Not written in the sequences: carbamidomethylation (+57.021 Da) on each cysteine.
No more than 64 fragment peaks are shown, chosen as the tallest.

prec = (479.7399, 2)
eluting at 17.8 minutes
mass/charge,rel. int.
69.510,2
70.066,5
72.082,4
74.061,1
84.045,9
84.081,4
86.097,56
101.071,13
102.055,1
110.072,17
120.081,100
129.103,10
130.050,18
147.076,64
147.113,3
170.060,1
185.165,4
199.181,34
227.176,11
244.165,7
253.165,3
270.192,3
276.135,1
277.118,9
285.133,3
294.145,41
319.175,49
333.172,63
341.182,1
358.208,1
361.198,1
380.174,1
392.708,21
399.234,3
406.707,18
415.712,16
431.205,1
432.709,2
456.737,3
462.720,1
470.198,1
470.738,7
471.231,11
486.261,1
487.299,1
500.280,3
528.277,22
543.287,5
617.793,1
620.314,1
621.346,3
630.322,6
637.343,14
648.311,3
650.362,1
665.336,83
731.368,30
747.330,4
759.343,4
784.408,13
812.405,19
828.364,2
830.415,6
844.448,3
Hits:
1. LREEHFQ - 98%
PTMs: none
Formula: C42H63N13O13
Error: -1.6 ppm
Intensity explained: 71%
Precursor neutral mass: 957.465 Da
Residues whose order the peaks leave open: L1-R2
Labelled peaks: 84.05 is imm(E-H2O); 86.10 is imm(L/I); 101.07 is imm(Q); 102.06 is imm(E); 110.07 is imm(H); 120.08 is imm(F); 130.05 is y1-NH3; 147.08 is y1; 253.17 is b2-NH3; 270.19 is b2; 276.14 is y2-H2O; 277.12 is y2-NH3; 285.13 is internal-HF; 294.15 is y2; 333.17 is b5²⁺; 399.23 is b3; 406.71 is b6²⁺; 431.21 is y3; 470.74 is p-H2O²⁺; 471.23 is p-NH3²⁺; 500.28 is a4; 528.28 is b4; 637.34 is a5; 648.31 is b5-NH3; 665.34 is b5; 784.41 is a6; 812.41 is b6; 828.36 is y6-NH3
Further peaks fit a co-eluting peptide: IITSGGANPK (2+), giving 147.11 is y1; 227.18 is b2; 244.17 is y2; 358.21 is y3; 543.29 is y6; 630.32 is y7; 731.37 is y8; 844.45 is y9

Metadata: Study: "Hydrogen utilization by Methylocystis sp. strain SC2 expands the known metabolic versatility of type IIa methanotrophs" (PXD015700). The sample analysed here came from Methylocystis hydrogenophila. Sample conditions: strain: SC2; material: cells. For digestion, trypsin was used. The mass spectrometer was Q Exactive.